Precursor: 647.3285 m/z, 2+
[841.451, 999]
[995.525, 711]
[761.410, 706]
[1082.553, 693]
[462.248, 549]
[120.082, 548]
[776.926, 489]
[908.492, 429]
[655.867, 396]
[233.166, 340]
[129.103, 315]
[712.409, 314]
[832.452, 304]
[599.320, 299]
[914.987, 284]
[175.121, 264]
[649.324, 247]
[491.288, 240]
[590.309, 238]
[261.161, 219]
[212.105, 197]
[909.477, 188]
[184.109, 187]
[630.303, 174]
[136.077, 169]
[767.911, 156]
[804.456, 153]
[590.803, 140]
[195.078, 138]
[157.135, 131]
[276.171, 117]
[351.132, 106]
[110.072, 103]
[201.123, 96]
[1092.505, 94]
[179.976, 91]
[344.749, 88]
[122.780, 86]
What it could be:
1) NPSSFLWWTR [0.99]
Modified residues: none
Calculated monoisotopic mass: 1292.6302 Da
Precursor error: +9.5 ppm
Share of listed intensity explained: 50%
Backbone bonds with an ion: 8 of 9
Assignments:
mz,ion
175.121,y1
276.171,y2
462.248,y3
761.410,y5
908.492,y6
995.525,y7
1082.553,y8
590.309,y9++
212.105,b2
630.303,y4-H2O
195.078,b2-NH3
184.109,a2
233.166,int(FL-CO)
261.161,int(FL)
120.082,Imm-F

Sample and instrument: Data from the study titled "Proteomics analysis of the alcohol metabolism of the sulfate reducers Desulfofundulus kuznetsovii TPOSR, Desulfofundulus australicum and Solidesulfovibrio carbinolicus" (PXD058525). The digestion used trypsin. Measured on Orbitrap Exploris 480 (HCD).